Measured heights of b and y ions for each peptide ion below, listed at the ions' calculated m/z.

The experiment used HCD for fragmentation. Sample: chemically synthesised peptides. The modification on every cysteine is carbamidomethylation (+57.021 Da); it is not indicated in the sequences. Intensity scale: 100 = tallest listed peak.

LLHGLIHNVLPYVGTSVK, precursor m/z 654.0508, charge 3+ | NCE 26
mz:147.113 | rel_int:2 | assignment:y1; mz:227.175 | rel_int:4 | assignment:b2; mz:246.181 | rel_int:2 | assignment:y2; mz:333.213 | rel_int:1 | assignment:y3; mz:364.234 | rel_int:9 | assignment:b3; mz:392.745 | rel_int:8 | assignment:b7++; mz:421.256 | rel_int:3 | assignment:b4; mz:425.737 | rel_int:26 | assignment:y8++;
mz:434.261 | rel_int:2 | assignment:y4; mz:449.767 | rel_int:50 | assignment:b8++; mz:482.279 | rel_int:6 | assignment:y9++; mz:491.282 | rel_int:5 | assignment:y5; mz:499.301 | rel_int:91 | assignment:b9++; mz:534.340 | rel_int:3 | assignment:b5; mz:555.843 | rel_int:35 | assignment:b10++; mz:590.351 | rel_int:5 | assignment:y6;
mz:647.424 | rel_int:4 | assignment:b6; mz:657.364 | rel_int:3 | assignment:y12++; mz:685.901 | rel_int:2 | assignment:b12++; mz:735.435 | rel_int:1 | assignment:b13++; mz:753.414 | rel_int:5 | assignment:y7; mz:770.448 | rel_int:1 | assignment:y14++; mz:784.483 | rel_int:3 | assignment:b7; mz:798.959 | rel_int:13 | assignment:y15++;
mz:850.467 | rel_int:100 | assignment:y8; mz:867.489 | rel_int:18 | assignment:y16++; mz:898.526 | rel_int:2 | assignment:b8; mz:963.551 | rel_int:22 | assignment:y9; mz:997.594 | rel_int:5 | assignment:b9; mz:1062.619 | rel_int:6 | assignment:y10; mz:1110.678 | rel_int:9 | assignment:b10; mz:1176.662 | rel_int:5 | assignment:y11

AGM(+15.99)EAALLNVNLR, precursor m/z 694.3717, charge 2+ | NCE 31
mz:129.066 | rel_int:1 | assignment:b2; mz:175.119 | rel_int:8 | assignment:y1; mz:276.101 | rel_int:20 | assignment:b3; mz:288.203 | rel_int:5 | assignment:y2; mz:402.246 | rel_int:15 | assignment:y3; mz:405.144 | rel_int:21 | assignment:b4; mz:476.181 | rel_int:20 | assignment:b5; mz:501.314 | rel_int:12 | assignment:y4;
mz:547.218 | rel_int:21 | assignment:b6; mz:615.357 | rel_int:55 | assignment:y5; mz:630.342 | rel_int:3 | assignment:y11++; mz:660.302 | rel_int:13 | assignment:b7; mz:728.441 | rel_int:81 | assignment:y6; mz:773.386 | rel_int:4 | assignment:b8; mz:841.525 | rel_int:74 | assignment:y7; mz:887.429 | rel_int:1 | assignment:b9;
mz:912.562 | rel_int:100 | assignment:y8; mz:983.600 | rel_int:50 | assignment:y9; mz:986.498 | rel_int:1 | assignment:b10; mz:1112.642 | rel_int:33 | assignment:y10; mz:1213.625 | rel_int:1 | assignment:b12

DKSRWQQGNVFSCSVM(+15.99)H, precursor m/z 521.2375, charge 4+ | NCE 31
mz:156.077 | rel_int:59 | assignment:y1; mz:166.084 | rel_int:1 | assignment:b3++; mz:244.129 | rel_int:3 | assignment:b2; mz:245.110 | rel_int:2 | assignment:y4++; mz:303.112 | rel_int:27 | assignment:y2; mz:325.125 | rel_int:8 | assignment:y5++; mz:367.513 | rel_int:1 | assignment:b9+++; mz:368.641 | rel_int:7 | assignment:y6++;
mz:400.535 | rel_int:2 | assignment:b10+++; mz:401.204 | rel_int:1 | assignment:b6++; mz:402.181 | rel_int:10 | assignment:y3; mz:442.175 | rel_int:2 | assignment:y7++; mz:465.233 | rel_int:6 | assignment:b7++; mz:478.569 | rel_int:8 | assignment:b12+++; mz:487.262 | rel_int:3 | assignment:b4; mz:489.213 | rel_int:36 | assignment:y4;
mz:493.744 | rel_int:8 | assignment:b8++; mz:550.765 | rel_int:100 | assignment:b9++; mz:600.299 | rel_int:93 | assignment:b10++; mz:649.243 | rel_int:20 | assignment:y5; mz:656.305 | rel_int:2 | assignment:y16+++; mz:673.834 | rel_int:9 | assignment:b11++; mz:717.350 | rel_int:4 | assignment:b12++; mz:736.275 | rel_int:45 | assignment:y6;
mz:801.400 | rel_int:3 | assignment:b6; mz:883.344 | rel_int:4 | assignment:y7; mz:929.459 | rel_int:2 | assignment:b7; mz:986.480 | rel_int:1 | assignment:b8; mz:1100.523 | rel_int:3 | assignment:b9

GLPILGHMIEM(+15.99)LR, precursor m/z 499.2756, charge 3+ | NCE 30
mz:171.113 | rel_int:15 | assignment:b2; mz:175.119 | rel_int:7 | assignment:y1; mz:268.166 | rel_int:3 | assignment:b3; mz:288.203 | rel_int:2 | assignment:y2; mz:381.250 | rel_int:4 | assignment:b4; mz:404.706 | rel_int:4 | assignment:y6++; mz:435.238 | rel_int:5 | assignment:y3; mz:473.236 | rel_int:25 | assignment:y7++;
mz:501.747 | rel_int:27 | assignment:y8++; mz:558.289 | rel_int:100 | assignment:y9++; mz:564.281 | rel_int:27 | assignment:y4; mz:614.831 | rel_int:47 | assignment:y10++; mz:663.357 | rel_int:85 | assignment:y11++; mz:677.365 | rel_int:25 | assignment:y5; mz:808.406 | rel_int:22 | assignment:y6; mz:945.464 | rel_int:4 | assignment:y7;
mz:1002.486 | rel_int:8 | assignment:y8; mz:1115.570 | rel_int:5 | assignment:y9

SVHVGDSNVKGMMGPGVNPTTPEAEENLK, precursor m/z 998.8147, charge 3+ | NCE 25
mz:147.113 | rel_int:7 | assignment:y1; mz:260.197 | rel_int:5 | assignment:y2; mz:324.167 | rel_int:80 | assignment:b3; mz:374.240 | rel_int:8 | assignment:y3; mz:423.235 | rel_int:34 | assignment:b4; mz:465.232 | rel_int:6 | assignment:y8++; mz:480.257 | rel_int:5 | assignment:b5; mz:503.282 | rel_int:9 | assignment:y4;
mz:540.775 | rel_int:3 | assignment:b11++; mz:595.283 | rel_int:13 | assignment:b6; mz:606.296 | rel_int:5 | assignment:b12++; mz:614.806 | rel_int:14 | assignment:y11++; mz:632.325 | rel_int:6 | assignment:y5; mz:671.816 | rel_int:9 | assignment:b13++; mz:671.828 | rel_int:9 | assignment:y12++; mz:682.315 | rel_int:7 | assignment:b7;
mz:700.326 | rel_int:5 | assignment:b14++; mz:703.362 | rel_int:9 | assignment:y6; mz:777.364 | rel_int:10 | assignment:b16++; mz:796.358 | rel_int:7 | assignment:b8; mz:798.399 | rel_int:17 | assignment:y15++; mz:826.898 | rel_int:48 | assignment:b17++; mz:826.910 | rel_int:48 | assignment:y16++; mz:883.919 | rel_int:55 | assignment:b18++;
mz:892.430 | rel_int:4 | assignment:y17++; mz:895.427 | rel_int:26 | assignment:b9; mz:929.457 | rel_int:86 | assignment:y8; mz:932.446 | rel_int:5 | assignment:b19++; mz:982.969 | rel_int:5 | assignment:b20++; mz:986.461 | rel_int:3 | assignment:y19++; mz:1023.522 | rel_int:7 | assignment:b10; mz:1030.505 | rel_int:22 | assignment:y9;
mz:1033.493 | rel_int:8 | assignment:b21++; mz:1050.509 | rel_int:9 | assignment:y20++; mz:1100.043 | rel_int:3 | assignment:y21++; mz:1131.553 | rel_int:12 | assignment:y10; mz:1146.541 | rel_int:3 | assignment:b23++; mz:1200.580 | rel_int:7 | assignment:y23++; mz:1211.584 | rel_int:14 | assignment:b12; mz:1228.606 | rel_int:100 | assignment:y11;
mz:1246.581 | rel_int:3 | assignment:b25++; mz:1258.094 | rel_int:3 | assignment:y24++; mz:1286.604 | rel_int:33 | assignment:y25++; mz:1336.139 | rel_int:16 | assignment:y26++; mz:1342.624 | rel_int:54 | assignment:b13; mz:1342.649 | rel_int:54 | assignment:y12; mz:1399.646 | rel_int:13 | assignment:b14; mz:1404.668 | rel_int:4 | assignment:y27++;
mz:1441.717 | rel_int:3 | assignment:y13; mz:1553.720 | rel_int:3 | assignment:b16; mz:1595.791 | rel_int:8 | assignment:y15; mz:1652.813 | rel_int:10 | assignment:y16; mz:1766.831 | rel_int:6 | assignment:b18; mz:1783.853 | rel_int:4 | assignment:y17

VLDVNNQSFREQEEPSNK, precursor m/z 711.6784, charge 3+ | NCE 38
mz:147.113 | rel_int:15 | assignment:y1; mz:213.160 | rel_int:39 | assignment:b2; mz:261.156 | rel_int:38 | assignment:y2; mz:328.187 | rel_int:48 | assignment:b3; mz:348.188 | rel_int:17 | assignment:y3; mz:445.241 | rel_int:100 | assignment:y4; mz:558.768 | rel_int:2 | assignment:y9++; mz:574.283 | rel_int:7 | assignment:y5;
mz:632.302 | rel_int:3 | assignment:y10++; mz:675.818 | rel_int:7 | assignment:y11++; mz:703.326 | rel_int:4 | assignment:y6; mz:739.847 | rel_int:3 | assignment:y12++; mz:796.869 | rel_int:6 | assignment:y13++; mz:831.384 | rel_int:1 | assignment:y7; mz:844.897 | rel_int:1 | assignment:b14++; mz:853.890 | rel_int:10 | assignment:y14++;
mz:903.424 | rel_int:6 | assignment:y15++; mz:960.427 | rel_int:3 | assignment:y8; mz:960.938 | rel_int:12 | assignment:y16++; mz:1350.628 | rel_int:7 | assignment:y11; mz:1478.687 | rel_int:4 | assignment:y12; mz:1706.773 | rel_int:1 | assignment:y14

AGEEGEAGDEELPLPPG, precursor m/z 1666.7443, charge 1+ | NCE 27
mz:270.145 | rel_int:30 | assignment:y3; mz:387.151 | rel_int:2 | assignment:b4; mz:480.282 | rel_int:13 | assignment:y5; mz:573.215 | rel_int:5 | assignment:b6; mz:593.366 | rel_int:12 | assignment:y6; mz:644.252 | rel_int:4 | assignment:b7; mz:816.301 | rel_int:9 | assignment:b9; mz:945.343 | rel_int:12 | assignment:b10;
mz:1074.386 | rel_int:29 | assignment:b11; mz:1187.470 | rel_int:94 | assignment:b12; mz:1284.523 | rel_int:17 | assignment:b13; mz:1397.607 | rel_int:100 | assignment:b14; mz:1494.659 | rel_int:5 | assignment:b15